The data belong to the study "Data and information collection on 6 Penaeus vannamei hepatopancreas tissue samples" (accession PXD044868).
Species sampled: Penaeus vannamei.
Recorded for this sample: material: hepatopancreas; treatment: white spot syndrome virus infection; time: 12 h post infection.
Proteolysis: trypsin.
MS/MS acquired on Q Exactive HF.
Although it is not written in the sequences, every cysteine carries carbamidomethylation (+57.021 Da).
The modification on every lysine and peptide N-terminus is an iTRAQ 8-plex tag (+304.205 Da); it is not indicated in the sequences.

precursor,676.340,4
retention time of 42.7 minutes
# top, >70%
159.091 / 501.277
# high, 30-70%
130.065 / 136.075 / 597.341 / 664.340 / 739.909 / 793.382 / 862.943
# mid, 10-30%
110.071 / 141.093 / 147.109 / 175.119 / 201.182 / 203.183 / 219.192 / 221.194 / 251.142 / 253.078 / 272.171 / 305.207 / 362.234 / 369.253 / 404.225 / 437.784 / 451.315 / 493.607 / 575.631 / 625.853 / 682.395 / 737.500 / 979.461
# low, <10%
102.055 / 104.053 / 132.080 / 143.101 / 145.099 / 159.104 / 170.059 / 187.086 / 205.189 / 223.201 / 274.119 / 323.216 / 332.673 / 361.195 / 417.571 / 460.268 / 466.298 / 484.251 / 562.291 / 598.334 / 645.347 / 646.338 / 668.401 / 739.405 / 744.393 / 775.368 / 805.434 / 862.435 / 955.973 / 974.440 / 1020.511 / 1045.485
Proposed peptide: no confident match
Precursor neutral mass: 2701.331 Da